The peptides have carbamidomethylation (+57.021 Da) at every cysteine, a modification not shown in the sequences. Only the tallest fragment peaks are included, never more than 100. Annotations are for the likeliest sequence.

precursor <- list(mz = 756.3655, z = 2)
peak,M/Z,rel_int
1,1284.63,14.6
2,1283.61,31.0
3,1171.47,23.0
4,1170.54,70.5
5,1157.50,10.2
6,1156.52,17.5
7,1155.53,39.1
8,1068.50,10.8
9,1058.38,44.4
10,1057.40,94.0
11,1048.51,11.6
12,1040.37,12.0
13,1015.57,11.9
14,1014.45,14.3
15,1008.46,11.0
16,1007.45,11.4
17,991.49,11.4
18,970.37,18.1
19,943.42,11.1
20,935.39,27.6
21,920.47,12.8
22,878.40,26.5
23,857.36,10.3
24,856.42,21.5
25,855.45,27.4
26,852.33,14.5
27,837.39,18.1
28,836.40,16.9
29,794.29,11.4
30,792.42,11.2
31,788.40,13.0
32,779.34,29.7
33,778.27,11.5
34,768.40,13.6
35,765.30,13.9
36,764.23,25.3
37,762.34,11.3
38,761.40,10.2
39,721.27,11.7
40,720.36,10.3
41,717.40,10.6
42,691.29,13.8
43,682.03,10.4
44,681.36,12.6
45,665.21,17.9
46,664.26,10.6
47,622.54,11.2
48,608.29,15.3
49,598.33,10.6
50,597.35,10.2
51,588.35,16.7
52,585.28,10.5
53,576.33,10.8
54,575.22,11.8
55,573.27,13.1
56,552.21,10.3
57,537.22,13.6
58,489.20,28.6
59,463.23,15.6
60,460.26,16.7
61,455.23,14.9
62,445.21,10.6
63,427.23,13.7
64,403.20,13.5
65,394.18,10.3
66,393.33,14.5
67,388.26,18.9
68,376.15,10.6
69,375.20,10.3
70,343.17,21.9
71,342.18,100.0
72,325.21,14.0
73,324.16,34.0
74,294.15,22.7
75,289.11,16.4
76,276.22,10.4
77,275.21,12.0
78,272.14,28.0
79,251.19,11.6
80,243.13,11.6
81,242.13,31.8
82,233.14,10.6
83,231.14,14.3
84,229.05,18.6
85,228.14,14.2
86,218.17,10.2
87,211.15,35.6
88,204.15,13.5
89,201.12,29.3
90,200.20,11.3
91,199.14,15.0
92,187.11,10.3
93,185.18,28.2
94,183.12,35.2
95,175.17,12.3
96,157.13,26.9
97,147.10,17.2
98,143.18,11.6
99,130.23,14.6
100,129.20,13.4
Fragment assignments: 147.10: y1; 294.15: y2; 393.33: y3; 681.36: y5; 768.40: y6; 855.45: y7; 970.37: y8; 1057.40: y9; 1170.54: y10; 1283.61: y11; 229.05: b2; 342.18: b3; 455.23: b4; 991.49: b9; 375.20: y3-H2O; 664.26: y5-NH3; 837.39: y7-H2O; 211.15: b2-H2O; 324.16: b3-H2O; 201.12: a2; 427.23: a4; 1058.38: y9 iso1; 1171.47: y10 iso1; 1284.63: y11 iso1
Shortlist:
  MPLLSDSSCQVFK (confidence 0.99)
Modified residues: only the fixed ones
Chemical formula: C65H106N16O21S2
Theoretical neutral mass: 1510.7160 Da
Mass error: +0.3 ppm
Intensity explained: 38%
Cleavages seen: 11 of 12
Taxon: Trichodesmium erythraeum
Neutral mass: 1510.716 Da
Residues whose order the peaks leave open: M1-P2

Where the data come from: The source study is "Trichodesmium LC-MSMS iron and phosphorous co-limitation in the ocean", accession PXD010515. Organism of origin: Trichodesmium erythraeum IMS101. The peptides result from digestion with trypsin. Data acquired on Orbitrap Fusion. Expect fragment mass errors of up to 0.5 m/z.